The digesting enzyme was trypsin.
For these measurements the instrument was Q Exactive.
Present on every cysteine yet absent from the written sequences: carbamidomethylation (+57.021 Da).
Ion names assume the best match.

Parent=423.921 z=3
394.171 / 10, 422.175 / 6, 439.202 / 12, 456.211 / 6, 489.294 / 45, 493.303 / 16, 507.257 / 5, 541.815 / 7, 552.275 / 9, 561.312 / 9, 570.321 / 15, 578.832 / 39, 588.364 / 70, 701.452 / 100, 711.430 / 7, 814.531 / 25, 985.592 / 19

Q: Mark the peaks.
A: {"439.202": "b5-NH3", "489.294": "y3", "493.303": "y8++", "541.815": "y9-NH3++", "552.275": "b6-NH3", "570.321": "y10-NH3++", "578.832": "y10++", "588.364": "y4", "701.452": "y5", "814.531": "y6", "985.592": "y8"}

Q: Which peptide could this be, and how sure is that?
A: {"LGNGNILVWKR": "99%"}

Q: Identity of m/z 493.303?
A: Ion y8++ is the peak at m/z 493.303: the last 8 residues (GNILVWKR), charge 2+.

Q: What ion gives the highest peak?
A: Ion y5 is the peak at m/z 701.452: the last 5 residues (LVWKR), charge 1+.